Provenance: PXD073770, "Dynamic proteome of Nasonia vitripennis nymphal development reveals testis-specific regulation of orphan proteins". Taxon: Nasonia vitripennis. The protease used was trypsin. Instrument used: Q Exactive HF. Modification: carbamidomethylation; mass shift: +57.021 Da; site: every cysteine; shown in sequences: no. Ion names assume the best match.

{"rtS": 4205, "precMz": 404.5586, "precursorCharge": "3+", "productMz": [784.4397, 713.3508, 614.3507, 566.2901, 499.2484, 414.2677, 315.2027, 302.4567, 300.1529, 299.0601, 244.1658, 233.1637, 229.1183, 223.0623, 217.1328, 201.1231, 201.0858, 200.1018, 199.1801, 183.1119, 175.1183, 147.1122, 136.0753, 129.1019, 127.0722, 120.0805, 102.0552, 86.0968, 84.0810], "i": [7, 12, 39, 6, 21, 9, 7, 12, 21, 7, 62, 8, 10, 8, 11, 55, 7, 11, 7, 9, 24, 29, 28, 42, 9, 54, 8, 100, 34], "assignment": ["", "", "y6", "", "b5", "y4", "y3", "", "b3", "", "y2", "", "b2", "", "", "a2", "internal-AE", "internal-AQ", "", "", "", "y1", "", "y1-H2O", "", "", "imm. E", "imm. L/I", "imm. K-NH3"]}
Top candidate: DLAQAVAEVAPK 0.99
Formula: C53H90N14O18 | Matched intensity: 69% | Bond coverage: 8 of 11 | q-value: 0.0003 | Measured neutral mass: 1210.654 Da | Order not shown by the fragments: D1-L2, Q4-A5, A7-E8